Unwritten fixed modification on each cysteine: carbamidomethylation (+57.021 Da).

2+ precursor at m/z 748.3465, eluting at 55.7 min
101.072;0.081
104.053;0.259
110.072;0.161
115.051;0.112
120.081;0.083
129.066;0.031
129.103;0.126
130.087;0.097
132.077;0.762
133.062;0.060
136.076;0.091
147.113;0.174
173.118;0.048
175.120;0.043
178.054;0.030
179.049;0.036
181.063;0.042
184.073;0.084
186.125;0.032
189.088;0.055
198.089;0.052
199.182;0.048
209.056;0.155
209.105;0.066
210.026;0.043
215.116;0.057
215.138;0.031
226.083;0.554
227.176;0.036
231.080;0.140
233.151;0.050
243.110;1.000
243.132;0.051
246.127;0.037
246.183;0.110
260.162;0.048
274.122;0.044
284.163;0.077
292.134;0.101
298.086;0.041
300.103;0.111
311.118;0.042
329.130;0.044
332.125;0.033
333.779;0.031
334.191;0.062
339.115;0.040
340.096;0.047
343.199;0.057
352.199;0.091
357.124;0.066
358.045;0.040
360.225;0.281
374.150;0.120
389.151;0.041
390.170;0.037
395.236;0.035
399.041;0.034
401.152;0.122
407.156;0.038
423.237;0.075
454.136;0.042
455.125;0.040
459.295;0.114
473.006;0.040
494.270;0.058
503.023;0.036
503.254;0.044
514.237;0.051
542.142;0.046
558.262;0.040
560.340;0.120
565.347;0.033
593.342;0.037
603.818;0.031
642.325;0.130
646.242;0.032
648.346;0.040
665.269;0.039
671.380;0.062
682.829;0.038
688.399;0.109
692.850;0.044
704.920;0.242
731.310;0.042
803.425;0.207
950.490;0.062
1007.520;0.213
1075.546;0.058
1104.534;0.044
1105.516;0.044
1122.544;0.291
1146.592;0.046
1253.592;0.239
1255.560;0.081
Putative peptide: NQMDGFDQTVNVK
How sure: 0.99
Runners-up: n/a
Monoisotopic mass: 1494.6773 Da | Share of listed intensity explained: 49% | Cleavages seen: 11 of 12 | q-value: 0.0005 | From protein: 26S proteasome regulatory subunit 6B homolog (AXG93_3310s1180, A0A176W110) | Residues: 291-303 | Organism: Marchantia polymorpha | Observed mass: 1494.678 Da | Termini: one end was not made by the enzyme | Residues whose order the peaks leave open: N1-Q2
Assigned peaks: imm Q (101.072); imm M (104.053); imm F (120.081); y1-H2O (129.103); y1-NH3 (130.087); y1 (147.113); a2 (215.116); b2-NH3 (226.083); b2 (243.110); y2 (246.183); y3-NH3 (343.199); b3-NH3 (357.124); y3 (360.225); b3 (374.150); y4 (459.295); y5 (560.340); y6-NH3 (671.380); y6 (688.399); y7 (803.425); y8 (950.490); y9 (1007.520); y10-H2O (1104.534); y10-NH3 (1105.516); y10 (1122.544); y11 (1253.592)

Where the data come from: The sample was obtained from Marchantia polymorpha. Digestion of the proteins employed trypsin. Instrument: Q Exactive (fragmentation by HCD).